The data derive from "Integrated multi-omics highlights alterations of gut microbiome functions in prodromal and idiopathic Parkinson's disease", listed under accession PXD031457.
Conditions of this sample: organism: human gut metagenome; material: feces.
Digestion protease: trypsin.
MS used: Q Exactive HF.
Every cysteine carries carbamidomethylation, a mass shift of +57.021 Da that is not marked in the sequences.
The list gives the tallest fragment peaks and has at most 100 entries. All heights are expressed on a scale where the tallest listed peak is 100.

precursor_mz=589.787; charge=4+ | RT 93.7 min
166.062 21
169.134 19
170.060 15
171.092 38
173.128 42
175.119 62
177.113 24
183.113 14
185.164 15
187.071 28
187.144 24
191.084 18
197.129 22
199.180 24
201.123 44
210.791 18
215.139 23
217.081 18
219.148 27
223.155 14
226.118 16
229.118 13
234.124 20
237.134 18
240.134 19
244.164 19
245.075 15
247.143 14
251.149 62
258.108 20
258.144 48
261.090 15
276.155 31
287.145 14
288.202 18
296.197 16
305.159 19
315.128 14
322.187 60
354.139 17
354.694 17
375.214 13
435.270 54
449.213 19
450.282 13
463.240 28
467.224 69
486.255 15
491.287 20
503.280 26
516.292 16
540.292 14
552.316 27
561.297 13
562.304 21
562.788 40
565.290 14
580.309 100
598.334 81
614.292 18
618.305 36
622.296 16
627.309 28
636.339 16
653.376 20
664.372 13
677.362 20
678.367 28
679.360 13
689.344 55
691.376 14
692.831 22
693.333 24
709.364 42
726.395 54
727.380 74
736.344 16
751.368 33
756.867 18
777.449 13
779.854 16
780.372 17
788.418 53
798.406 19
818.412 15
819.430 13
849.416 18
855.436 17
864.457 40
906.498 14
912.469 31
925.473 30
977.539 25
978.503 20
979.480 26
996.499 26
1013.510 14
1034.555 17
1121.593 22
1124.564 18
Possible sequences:
1) IHTDIFASSMEGAAHVADQVEK - 0.99
PTMs: none | Theoretical neutral mass: 2355.1165 Da | Matched intensity: 41% | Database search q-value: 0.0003 | Order not fixed by the main ion series: I1-H2, T3-D4, G12-A13, Q19-V20, E21-K22
Matched peaks:
* 276.155 = y(2)
* 503.280 = y(4)
* 618.305 = y(5)
* 689.344 = y(6)
* 788.418 = y(7)
* 925.473 = y(8)
* 463.240 = y(8)(2+)
* 996.499 = y(9)
* 1124.564 = y(11)
* 562.788 = y(11)(2+)
* 627.309 = y(12)(2+)
* 692.831 = y(13)(2+)
* 736.344 = y(14)(2+)
* 779.854 = y(15)(2+)
* 251.149 = b(2)
* 467.224 = b(4)
* 580.309 = b(5)
* 727.380 = b(6)
* 798.406 = b(7)
* 258.144 = y(2)-H2O
* 486.255 = y(4)-NH3
* 978.503 = y(9)-H2O
* 979.480 = y(9)-NH3
* 449.213 = b(4)-H2O
* 562.304 = b(5)-H2O
* 709.364 = b(6)-H2O
* 223.155 = a(2)
* 552.316 = a(5)
* 258.108 = int EGA
* 315.128 = int ADQ
* 354.139 = int HTD
* 693.333 = y(13)(2+) 13C